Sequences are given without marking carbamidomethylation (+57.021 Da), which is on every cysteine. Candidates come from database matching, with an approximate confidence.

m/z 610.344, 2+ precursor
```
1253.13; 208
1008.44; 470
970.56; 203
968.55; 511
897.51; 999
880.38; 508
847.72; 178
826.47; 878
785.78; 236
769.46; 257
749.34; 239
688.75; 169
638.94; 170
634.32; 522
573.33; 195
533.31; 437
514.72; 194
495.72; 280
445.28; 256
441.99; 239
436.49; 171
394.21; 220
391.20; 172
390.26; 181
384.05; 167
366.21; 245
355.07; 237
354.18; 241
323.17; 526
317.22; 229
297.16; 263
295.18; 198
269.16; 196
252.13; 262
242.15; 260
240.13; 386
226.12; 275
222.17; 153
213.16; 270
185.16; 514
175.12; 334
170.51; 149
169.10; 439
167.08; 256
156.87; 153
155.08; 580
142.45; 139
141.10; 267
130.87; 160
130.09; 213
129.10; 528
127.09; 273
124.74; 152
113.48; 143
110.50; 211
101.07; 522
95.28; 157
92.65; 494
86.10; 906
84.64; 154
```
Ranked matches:
1) PGPAAGPVQQGLK [99%]
Molecular formula: C54H90N16O16
Monoisotopic mass: 1218.6721 Da
Bonds covered: 8 of 12
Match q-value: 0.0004
From protein: Importin 9 (IPO9, A0A671XL07)
Organism: Sparus aurata
Neutral mass: 1218.673 Da
Order taken from the database: P1-G2, P7-V8, G11-K13
Ions assigned: 86.10 is Imm-L/I; 101.07 is Imm-Q; 127.09 is a2; 129.10 is y1-H2O; 130.09 is y1-NH3; 155.08 is b2; 226.12 is int(GPA); 240.13 is int(PAA); 252.13 is b3; 295.18 is a4; 297.16 is int(GPAA); 317.22 is y3; 323.17 is b4; 366.21 is a5; 394.21 is b5; 445.28 is y4; 533.31 is y11++; 573.33 is y5; 769.46 is y7; 826.47 is y8; 897.51 is y9; 968.55 is y10

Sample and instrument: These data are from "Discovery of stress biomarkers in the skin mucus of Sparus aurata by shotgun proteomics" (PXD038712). The sample was sourced from Sparus aurata. Conditions of this sample: material: skin mucus; treatment: hypoxia. Proteins were digested with trypsin. Instrument = Q Exactive.